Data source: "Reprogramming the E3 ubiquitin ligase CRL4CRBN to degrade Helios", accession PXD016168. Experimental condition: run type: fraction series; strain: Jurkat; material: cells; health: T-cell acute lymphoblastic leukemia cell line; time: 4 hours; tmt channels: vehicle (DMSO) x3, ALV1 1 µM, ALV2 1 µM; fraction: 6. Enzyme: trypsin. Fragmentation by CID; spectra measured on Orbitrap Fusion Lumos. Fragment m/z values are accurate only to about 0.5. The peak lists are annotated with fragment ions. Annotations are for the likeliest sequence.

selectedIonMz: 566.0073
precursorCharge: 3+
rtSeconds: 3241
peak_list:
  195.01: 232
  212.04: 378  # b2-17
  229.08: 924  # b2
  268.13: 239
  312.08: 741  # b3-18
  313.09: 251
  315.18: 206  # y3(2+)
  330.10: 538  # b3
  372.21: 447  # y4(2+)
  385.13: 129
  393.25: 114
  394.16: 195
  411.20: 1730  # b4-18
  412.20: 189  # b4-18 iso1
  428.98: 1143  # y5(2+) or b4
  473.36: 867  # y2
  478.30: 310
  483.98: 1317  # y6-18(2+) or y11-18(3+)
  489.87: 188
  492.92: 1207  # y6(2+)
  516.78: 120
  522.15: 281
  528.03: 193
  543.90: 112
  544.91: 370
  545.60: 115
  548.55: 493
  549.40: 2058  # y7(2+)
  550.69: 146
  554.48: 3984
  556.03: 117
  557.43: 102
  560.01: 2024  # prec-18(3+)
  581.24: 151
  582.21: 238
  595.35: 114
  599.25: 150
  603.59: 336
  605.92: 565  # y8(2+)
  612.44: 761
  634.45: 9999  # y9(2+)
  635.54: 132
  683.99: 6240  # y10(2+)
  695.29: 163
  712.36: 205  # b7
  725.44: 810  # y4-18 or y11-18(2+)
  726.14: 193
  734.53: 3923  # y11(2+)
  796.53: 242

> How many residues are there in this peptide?
Residues: 13.

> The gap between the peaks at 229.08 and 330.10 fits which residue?
Delta = 101.02; match: threonine (T) (residue mass 101.05).

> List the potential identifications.
1. NNTVGLIQLNRPK[+229.1629] | firm

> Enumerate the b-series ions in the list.
b2, b3 and b7.

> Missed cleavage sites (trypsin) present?
It has none.